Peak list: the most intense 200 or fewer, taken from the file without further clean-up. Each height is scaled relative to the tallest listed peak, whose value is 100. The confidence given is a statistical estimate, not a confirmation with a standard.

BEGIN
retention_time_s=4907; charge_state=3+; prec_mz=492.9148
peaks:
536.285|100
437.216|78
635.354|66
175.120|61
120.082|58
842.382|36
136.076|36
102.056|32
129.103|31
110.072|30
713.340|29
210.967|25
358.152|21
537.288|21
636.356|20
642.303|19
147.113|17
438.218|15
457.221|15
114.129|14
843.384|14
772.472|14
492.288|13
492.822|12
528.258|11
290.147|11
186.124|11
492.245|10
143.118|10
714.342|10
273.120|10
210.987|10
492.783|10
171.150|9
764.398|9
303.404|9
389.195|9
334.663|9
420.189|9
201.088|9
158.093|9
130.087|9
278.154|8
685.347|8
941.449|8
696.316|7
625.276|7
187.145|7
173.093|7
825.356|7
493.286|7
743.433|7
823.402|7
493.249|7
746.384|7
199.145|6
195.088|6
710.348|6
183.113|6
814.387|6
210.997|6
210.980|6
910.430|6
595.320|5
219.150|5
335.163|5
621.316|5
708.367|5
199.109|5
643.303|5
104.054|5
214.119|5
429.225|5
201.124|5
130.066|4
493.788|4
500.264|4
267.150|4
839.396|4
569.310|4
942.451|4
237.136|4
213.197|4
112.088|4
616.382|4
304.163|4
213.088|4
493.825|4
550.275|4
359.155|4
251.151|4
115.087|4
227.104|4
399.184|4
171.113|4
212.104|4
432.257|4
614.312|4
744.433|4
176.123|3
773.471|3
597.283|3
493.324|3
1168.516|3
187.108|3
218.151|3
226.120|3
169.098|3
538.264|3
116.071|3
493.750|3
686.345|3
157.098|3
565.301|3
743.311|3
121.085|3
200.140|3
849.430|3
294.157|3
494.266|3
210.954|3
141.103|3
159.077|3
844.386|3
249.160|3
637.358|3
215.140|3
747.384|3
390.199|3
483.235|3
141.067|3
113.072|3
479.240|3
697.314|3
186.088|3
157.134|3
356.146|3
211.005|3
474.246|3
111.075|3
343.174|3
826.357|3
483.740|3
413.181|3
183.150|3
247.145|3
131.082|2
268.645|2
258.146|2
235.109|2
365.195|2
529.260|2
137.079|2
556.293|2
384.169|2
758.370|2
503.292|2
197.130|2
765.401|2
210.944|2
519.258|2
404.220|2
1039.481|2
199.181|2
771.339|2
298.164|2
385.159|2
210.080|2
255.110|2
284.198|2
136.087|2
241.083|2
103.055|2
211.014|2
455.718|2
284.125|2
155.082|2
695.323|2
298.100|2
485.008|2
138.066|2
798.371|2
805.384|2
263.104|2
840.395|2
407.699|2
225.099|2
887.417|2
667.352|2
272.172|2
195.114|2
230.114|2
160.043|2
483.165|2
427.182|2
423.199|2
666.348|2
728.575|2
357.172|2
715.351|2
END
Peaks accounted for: 536.285 is y4 | 437.216 is y3 | 635.354 is y5 | 175.120 is y1 | 120.082 is imm. F | 842.382 is b8 | 136.076 is imm. Y | 102.056 is imm. E | 110.072 is imm. H | 713.340 is b7 | 358.152 is b3 | 537.288 is y4 M+1 | 636.356 is y5 M+1 | 642.303 is b6 | 438.218 is y3 M+1 | 457.221 is b4 | 843.384 is b8 M+1 | 528.258 is b5 | 290.147 is y2 | 143.118 is internal VA-CO | 714.342 is b7 M+1 | 273.120 is y2-NH3 | 171.150 is internal VV-CO | 764.398 is y6 | 420.189 is y3-NH3 | 201.088 is internal AE | 158.093 is y1-NH3 | 685.347 is a7 | 941.449 is b9 | 696.316 is b7-NH3 | 625.276 is b6-NH3 | 173.093 is internal AE-CO | 825.356 is b8-NH3 | 746.384 is y6-H2O | 199.145 is internal VV | 195.088 is internal GH | 814.387 is a8 | 219.150 is internal VF-CO | 643.303 is b6 M+1 | 429.225 is a4 | 500.264 is a5 | 942.451 is b9 M+1 | 237.136 is internal HV | 112.088 is imm. R-NH3 | 359.155 is b3 M+1 | 171.113 is internal VA | 176.123 is y1 M+1 | 686.345 is a7 M+1 | 121.085 is imm. F M+1 | 294.157 is internal GHV | 844.386 is b8 M+2 | 637.358 is y5 M+2 | 747.384 is y6-H2O M+1 | 697.314 is b7-NH3 M+1 | 186.088 is internal AN | 111.075 is imm. H M+1 | 826.357 is b8-NH3 M+1 | 413.181 is b8-NH3++ | 247.145 is internal VF | 268.645 is y4++ | 235.109 is internal FD-CO | 365.195 is internal GHVA | 529.260 is b5 M+1 | 137.079 is imm. Y M+1 | 765.401 is y6 M+1 | 519.258 is y4-NH3 | 695.323 is b7-H2O | 263.104 is internal FD | 357.172 is b7++ | 715.351 is b7 M+2
Shortlist:
1) YGHVANAEVVFDR (prob. 0.99)
Mods: none; Chemical formula: C66H97N19O20; Explained intensity: 61%; Backbone bonds with an ion: 10 of 12; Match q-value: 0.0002; Neutral mass: 1475.723 Da

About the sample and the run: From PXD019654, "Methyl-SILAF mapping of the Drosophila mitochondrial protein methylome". Sampled organism(s): Drosophila melanogaster. Enzymatic digestion was performed using trypsin. Note that fragmentation was by HCD.